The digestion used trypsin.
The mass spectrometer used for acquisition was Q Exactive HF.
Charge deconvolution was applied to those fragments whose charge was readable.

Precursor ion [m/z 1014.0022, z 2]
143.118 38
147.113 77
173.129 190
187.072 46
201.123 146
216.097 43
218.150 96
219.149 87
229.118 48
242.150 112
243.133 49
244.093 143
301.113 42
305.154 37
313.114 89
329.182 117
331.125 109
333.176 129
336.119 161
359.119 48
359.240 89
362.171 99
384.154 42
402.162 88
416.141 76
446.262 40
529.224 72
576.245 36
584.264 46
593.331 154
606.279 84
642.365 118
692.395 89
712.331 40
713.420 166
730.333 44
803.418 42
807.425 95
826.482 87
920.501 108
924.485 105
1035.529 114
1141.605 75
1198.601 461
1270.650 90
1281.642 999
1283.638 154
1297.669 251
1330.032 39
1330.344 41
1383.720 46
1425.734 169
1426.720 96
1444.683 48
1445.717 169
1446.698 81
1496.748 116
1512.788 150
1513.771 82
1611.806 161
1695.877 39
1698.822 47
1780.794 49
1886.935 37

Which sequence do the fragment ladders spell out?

With m/z 1014.0022 and charge 2+, the precursor has a neutral mass of 2025.990 Da.

y ladder from the C-terminus, baseline water + proton = 19.018:
y1 147.113: +128.095 = K
y2 218.150: +71.037 = A
y3 333.176: +115.026 = D
y4 446.262: +113.086 = L/I
y5 593.331: +147.069 = F
y6 692.395: +99.064 = V
y7 807.425: +115.030 = D
y8 920.501: +113.076 = L/I
y9 1035.529: +115.028 = D
y10 1198.601: +163.072 = Y
y11 1297.669: +99.068 = V
y? 1425.734: +128.065 = a gap consistent with Q, or A + G
y? 1611.806: +186.072 = a gap consistent with W, or A + D, or E + G
y? 1698.822: +87.016 = S
What remains between the final y ion and the whole peptide (MH+)? 328.18 = a stretch that the mass alone does not identify

b ladder, starting at 1.007 for a proton, read from the N-terminus:
b2 201.123: +200.116 = a gap consistent with L/I + S, or T + V
b3 329.182: +128.059 = Q
b? 730.333: +401.151 = a stretch that the mass alone does not identify

Reading, N- to C-terminus: (200.116 Da)QS(186.072 Da)(128.065 Da)VYDLDVFLDAK (unresolved stretches are given as masses). I and L are not distinguished.

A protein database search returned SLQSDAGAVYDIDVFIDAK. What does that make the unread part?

SL accounts for the 200.116 gap (calc. 200.116).
DA accounts for the 186.072 gap (calc. 186.064).
GA accounts for the 128.065 gap (calc. 128.059).
Its calculated mass is 2025.990 Da, and the precursor gives 2025.990.

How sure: 99%
Interpreted peaks: [(1198.60, "y10"), (1297.67, "y11"), (173.13, "a2"), (1425.73, "y13"), (1611.81, "y15"), (593.33, "y5"), (201.12, "b2"), (244.09, "internal DAG"), (333.18, "y3"), (329.18, "b3"), (1496.75, "y14"), (1035.53, "y9"), (331.13, "internal QSD"), (920.50, "y8"), (362.17, "internal DVF"), (218.15, "y2"), (807.43, "y7"), (313.11, "internal QSD-H2O"), (692.40, "y6"), (402.16, "internal QSDA"), (147.11, "y1"), (1698.82, "y16"), (584.26, "b6-H2O"), (730.33, "b8"), (446.26, "y4"), (712.33, "b8-H2O")]